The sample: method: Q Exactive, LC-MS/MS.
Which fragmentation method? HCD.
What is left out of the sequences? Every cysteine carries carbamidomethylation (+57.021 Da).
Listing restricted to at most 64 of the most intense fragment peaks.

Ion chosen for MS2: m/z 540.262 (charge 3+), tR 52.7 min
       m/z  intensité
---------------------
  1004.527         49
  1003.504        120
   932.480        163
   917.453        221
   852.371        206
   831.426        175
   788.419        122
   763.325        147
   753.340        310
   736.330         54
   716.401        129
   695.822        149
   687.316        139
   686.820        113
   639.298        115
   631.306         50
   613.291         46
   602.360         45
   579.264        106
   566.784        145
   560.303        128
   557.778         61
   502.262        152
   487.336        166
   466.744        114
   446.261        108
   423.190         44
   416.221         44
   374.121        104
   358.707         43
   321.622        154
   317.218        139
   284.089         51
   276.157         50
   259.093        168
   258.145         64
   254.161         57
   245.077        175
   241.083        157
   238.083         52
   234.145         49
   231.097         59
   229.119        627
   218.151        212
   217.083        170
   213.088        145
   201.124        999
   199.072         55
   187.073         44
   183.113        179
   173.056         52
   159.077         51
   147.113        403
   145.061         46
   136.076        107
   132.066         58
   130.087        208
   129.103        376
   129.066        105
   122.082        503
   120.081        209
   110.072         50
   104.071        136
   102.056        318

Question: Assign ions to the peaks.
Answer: 147.113 = y1, 218.151 = y2, 487.336 = y4, 602.360 = y5, 716.401 = y6, 358.707 = y6^2, 831.426 = y7, 416.221 = y7^2, 932.480 = y8, 466.744 = y8^2, 502.262 = y9^2, 566.784 = y10^2, 631.306 = y11^2, 695.822 = y12^2, 753.340 = y13^2, 229.119 = b2, 129.103 = y1-H2O, 130.087 = y1-NH3, 557.778 = y10-H2O^2, 686.820 = y12-H2O^2, 687.316 = y12-NH3^2, 201.124 = a2, 199.072 = TD-H2O internal, 217.083 = TD internal, 231.097 = EE-CO internal, 241.083 = EE-H2O internal, 245.077 = DE internal, 259.093 = EE internal, 374.121 = DEE internal, 102.056 = imm. E

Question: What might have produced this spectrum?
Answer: LDEEEATDNDLRAK
Confidence: 0.99

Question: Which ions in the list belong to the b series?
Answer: b2.

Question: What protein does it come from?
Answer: Programmed cell death 6-interacting protein (PDCD6IP, Q8WUM4), residues 458 to 471.

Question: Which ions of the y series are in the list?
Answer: y1, y2, y4, y5, y6, y7, y8, y9, y10, y11, y12 and y13.

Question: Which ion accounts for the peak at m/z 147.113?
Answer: At m/z 147.113: y1, corresponding to the last residue (K), charge 1+.